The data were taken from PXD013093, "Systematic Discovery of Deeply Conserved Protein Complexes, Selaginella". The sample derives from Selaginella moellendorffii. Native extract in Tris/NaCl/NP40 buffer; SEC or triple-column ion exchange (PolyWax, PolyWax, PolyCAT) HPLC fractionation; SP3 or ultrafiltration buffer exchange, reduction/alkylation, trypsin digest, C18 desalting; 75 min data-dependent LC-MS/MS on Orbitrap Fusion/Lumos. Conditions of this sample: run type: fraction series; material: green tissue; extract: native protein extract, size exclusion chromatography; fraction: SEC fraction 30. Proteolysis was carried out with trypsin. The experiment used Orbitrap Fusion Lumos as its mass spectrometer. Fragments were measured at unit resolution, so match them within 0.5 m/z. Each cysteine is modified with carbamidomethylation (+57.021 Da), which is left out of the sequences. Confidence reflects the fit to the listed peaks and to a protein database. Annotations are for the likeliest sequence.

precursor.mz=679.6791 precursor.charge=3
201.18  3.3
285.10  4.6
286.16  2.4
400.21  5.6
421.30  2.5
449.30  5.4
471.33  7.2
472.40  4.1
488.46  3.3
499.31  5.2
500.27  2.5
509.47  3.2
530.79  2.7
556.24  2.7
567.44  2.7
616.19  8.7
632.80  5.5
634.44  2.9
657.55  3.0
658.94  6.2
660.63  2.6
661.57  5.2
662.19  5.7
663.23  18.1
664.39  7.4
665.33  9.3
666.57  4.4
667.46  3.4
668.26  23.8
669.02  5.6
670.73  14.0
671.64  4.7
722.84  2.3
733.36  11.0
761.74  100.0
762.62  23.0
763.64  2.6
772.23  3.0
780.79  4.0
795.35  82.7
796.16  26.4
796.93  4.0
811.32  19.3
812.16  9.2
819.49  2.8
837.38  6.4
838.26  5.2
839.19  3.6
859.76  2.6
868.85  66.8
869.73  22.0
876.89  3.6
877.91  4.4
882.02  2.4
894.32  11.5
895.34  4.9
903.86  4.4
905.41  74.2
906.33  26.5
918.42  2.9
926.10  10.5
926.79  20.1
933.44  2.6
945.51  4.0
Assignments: 632.80 = y11 2+, 733.36 = y13 2+, 761.74 = y14 2+, 811.32 = y15 2+, 868.85 = y16 2+, 926.10 = y17 2+
Candidates, best first:
1. WDDVGSLLEIEGVDSFKK [high]
Modified residues: none; Formula: C92H141N21O31; Matched intensity: 28%; Backbone bonds with an ion: 6 of 17